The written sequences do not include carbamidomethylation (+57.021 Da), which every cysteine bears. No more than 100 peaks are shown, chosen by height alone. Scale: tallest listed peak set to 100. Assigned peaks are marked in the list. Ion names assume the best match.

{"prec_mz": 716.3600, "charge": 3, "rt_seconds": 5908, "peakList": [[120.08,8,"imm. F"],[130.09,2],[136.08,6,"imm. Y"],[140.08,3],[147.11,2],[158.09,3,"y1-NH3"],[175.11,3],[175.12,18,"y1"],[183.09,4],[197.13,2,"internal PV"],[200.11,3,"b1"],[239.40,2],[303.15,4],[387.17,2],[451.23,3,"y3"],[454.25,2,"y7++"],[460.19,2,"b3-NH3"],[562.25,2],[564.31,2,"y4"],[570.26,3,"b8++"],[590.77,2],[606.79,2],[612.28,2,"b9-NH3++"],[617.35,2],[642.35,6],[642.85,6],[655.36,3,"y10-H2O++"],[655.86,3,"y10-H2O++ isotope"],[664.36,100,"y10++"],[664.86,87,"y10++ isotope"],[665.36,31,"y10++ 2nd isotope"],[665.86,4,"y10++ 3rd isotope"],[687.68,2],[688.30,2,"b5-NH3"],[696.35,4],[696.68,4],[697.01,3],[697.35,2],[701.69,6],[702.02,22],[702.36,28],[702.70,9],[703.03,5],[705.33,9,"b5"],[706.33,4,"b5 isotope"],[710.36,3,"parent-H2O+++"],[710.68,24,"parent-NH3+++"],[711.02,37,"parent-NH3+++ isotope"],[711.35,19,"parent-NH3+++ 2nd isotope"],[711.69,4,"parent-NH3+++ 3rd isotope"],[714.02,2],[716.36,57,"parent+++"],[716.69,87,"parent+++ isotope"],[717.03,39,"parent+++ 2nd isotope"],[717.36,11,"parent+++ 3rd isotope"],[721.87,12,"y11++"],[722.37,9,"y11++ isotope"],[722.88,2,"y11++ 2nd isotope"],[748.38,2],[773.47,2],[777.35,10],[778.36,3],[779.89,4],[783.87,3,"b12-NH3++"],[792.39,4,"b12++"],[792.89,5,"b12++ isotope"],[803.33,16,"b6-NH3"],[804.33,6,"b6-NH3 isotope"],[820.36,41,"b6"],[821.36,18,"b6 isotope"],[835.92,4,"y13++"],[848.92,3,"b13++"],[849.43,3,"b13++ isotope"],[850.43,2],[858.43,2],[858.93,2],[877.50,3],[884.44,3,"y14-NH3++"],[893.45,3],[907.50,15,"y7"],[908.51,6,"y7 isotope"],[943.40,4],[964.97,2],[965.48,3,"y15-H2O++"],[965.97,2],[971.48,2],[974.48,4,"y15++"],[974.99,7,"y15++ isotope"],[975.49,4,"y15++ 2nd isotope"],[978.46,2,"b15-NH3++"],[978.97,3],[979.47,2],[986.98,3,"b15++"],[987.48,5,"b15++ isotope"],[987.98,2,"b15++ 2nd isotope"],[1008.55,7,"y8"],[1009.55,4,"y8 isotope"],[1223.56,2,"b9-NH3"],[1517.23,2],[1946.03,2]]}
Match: [Carbamyl]-RYNLDDYRTPVFIFER [85%]
Modifications: carbamylation on the N-terminus | Molecular formula: C98H143N27O28 | Mass error: -0.7 ppm | Share of listed intensity explained: 81% | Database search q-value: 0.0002 | Order taken from the database: Y2-N3, L4-D5, Y7-R8, P10-F12, F14-E15

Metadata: Digestion of the proteins employed trypsin. Fragmentation: HCD; instrument: Orbitrap Exploris 480.